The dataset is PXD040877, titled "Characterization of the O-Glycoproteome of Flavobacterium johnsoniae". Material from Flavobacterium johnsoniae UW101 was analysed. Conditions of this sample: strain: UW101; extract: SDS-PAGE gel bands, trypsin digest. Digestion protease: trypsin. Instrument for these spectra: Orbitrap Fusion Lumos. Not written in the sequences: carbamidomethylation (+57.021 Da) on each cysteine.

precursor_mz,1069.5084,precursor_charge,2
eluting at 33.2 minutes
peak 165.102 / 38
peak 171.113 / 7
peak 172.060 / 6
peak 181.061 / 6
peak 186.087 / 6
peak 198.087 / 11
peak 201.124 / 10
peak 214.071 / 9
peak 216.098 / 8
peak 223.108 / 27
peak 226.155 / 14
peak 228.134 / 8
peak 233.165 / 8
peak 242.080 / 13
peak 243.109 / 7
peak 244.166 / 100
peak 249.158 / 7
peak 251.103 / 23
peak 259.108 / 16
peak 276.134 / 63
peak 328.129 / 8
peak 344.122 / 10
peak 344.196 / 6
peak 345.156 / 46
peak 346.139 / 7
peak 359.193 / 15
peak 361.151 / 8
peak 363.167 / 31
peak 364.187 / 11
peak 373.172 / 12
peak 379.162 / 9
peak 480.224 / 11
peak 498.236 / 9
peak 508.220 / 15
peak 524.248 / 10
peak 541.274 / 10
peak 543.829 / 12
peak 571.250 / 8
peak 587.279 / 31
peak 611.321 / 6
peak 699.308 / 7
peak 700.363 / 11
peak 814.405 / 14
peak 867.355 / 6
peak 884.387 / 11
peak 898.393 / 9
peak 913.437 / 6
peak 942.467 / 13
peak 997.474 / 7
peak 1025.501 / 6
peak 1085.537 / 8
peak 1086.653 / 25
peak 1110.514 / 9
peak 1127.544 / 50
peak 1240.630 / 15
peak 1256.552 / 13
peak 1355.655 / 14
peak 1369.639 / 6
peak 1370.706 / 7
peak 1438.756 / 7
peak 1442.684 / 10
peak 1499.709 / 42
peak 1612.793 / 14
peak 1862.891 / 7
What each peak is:
244.166 y2 +PK
359.193 y3 +D
587.279 y5 +NN
700.363 y6 +I
814.405 y7 +N
942.467 y8 +Q
1127.544 y10 +GQ
1240.630 y11 +I
1355.655 y12 +D
1442.684 y13 +S
1499.709 y14 +G
1612.793 y15 +L
1862.891 y17 +SY
276.134 b2 +FQ
363.167 b3 +S
898.393 b8
226.155 y2-H2O
1110.514 y10-NH3
259.108 b2-NH3
345.156 b3-H2O
346.139 b3-NH3
508.220 b4-H2O
171.113 internal LG
186.087 internal GQ
198.087 internal QS-H2O
216.098 internal QS
223.108 internal SY-CO
228.134 internal NI
243.109 internal QN
251.103 internal SY
344.122 internal NND
361.151 internal QSY-H2O
364.187 internal SYL
373.172 internal LGSD
379.162 internal QSY
Proposed peptides: {"FQSYLGSDIGQQNINNDPK": 0.99}
Modified residues: none
Calculated monoisotopic mass: 2137.0076 Da
Share of listed intensity explained: 71%
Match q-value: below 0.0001
Protein's organism: Flavobacterium johnsoniae
Neutral mass: 2137.002 Da
Order not shown by the fragments: F1-Q2, G10-Q11, P18-K19